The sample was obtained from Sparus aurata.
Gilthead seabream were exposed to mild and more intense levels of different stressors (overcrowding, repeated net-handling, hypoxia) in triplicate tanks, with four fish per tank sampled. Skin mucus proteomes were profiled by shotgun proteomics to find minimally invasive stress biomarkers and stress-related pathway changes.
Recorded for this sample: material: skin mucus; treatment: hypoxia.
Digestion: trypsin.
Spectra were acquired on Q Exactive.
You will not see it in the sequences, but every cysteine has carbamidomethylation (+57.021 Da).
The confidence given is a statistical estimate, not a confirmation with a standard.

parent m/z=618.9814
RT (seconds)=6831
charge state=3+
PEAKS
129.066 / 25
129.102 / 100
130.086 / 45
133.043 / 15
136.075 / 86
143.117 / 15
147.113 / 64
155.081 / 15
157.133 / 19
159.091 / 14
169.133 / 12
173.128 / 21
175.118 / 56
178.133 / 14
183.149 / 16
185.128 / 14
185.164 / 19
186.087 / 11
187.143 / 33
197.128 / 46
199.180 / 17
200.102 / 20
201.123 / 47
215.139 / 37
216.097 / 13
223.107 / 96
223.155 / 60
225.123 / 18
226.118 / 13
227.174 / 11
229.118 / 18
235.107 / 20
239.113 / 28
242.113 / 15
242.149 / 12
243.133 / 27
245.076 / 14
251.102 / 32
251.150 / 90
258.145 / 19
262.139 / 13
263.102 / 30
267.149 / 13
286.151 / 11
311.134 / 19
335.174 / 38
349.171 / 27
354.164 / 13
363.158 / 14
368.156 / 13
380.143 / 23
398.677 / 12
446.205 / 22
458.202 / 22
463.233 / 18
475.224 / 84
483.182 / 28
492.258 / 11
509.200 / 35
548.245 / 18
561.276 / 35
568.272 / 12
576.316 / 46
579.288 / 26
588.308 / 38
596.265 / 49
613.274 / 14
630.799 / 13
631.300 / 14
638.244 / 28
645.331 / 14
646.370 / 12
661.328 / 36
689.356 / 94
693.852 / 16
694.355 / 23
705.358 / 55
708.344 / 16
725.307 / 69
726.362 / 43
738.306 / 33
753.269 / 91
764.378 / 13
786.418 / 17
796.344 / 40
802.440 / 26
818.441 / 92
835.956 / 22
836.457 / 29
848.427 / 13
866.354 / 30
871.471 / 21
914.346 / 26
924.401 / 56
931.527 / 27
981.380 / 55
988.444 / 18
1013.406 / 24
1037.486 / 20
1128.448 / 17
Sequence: THEDIEAQILEIQGMK
Estimated confidence: 99%
Molecular formula: C79H131N21O28S
Calculated mass: 1853.9193 Da
Precursor error: +1.6 ppm
Intensity explained: 28%
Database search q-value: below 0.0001
Precursor neutral mass: 1853.922 Da
Order not shown by the fragments: T1-H2, G14-M15
Peak labels: 147.113 = y(1) | 335.174 = y(3) | 463.233 = y(4) | 576.316 = y(5) | 705.358 = y(6) | 818.441 = y(7) | 931.527 = y(8) | 239.113 = b(2) | 368.156 = b(3) | 483.182 = b(4) | 596.265 = b(5) | 725.307 = b(6) | 363.158 = b(6)++ | 796.344 = b(7) | 398.677 = b(7)++ | 924.401 = b(8) | 1037.486 = b(9) | 129.102 = y(1)-H2O | 130.086 = y(1)-NH3 | 446.205 = y(4)-NH3 | 631.300 = b(11)-H2O++ | 568.272 = a(5)